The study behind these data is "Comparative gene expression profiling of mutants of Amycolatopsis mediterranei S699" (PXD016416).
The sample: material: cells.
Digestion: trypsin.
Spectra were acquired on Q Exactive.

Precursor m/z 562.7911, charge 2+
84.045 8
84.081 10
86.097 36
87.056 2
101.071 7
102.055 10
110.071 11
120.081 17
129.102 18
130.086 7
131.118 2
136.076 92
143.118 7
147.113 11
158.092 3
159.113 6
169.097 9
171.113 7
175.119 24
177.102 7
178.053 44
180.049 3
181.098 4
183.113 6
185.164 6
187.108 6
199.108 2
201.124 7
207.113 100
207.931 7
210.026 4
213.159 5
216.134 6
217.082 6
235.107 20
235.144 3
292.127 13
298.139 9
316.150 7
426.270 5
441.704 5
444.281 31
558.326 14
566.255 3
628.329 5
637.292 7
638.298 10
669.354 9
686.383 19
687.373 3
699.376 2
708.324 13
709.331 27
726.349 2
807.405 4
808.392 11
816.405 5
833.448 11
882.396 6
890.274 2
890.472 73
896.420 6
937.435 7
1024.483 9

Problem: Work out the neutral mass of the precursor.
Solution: Computed: 1123.568 Da. Method: (m/z − 1.00728) × 2.

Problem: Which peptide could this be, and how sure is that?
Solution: AYGFQNPTVK
Est. probability: 99%
Competing matches: none in contention

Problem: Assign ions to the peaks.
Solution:
147.113: y1
444.281: y4
558.326: y5
686.383: y6
833.448: y7
890.472: y8
235.107: b2
292.127: b3
129.102: y1-H2O
130.086: y1-NH3
426.270: y4-H2O
669.354: y6-NH3
207.113: a2
171.113: internal PT-CO
181.098: internal PT-H2O
183.113: internal TV-H2O
199.108: internal PT
201.124: internal TV
84.045: imm. Q-NH3
84.081: imm. K-NH3
87.056: imm. N
101.071: imm. Q
120.081: imm. F
136.076: imm. Y

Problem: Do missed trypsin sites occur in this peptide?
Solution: The peptide contains none.

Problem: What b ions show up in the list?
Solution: b2 and b3.

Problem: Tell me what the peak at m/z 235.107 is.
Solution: m/z 235.107 is identified as b2, representing the first 2 residues (AY), charge 1+.

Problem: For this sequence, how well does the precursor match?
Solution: The calculated m/z comes out at 562.7904, for an error of +1.3 ppm.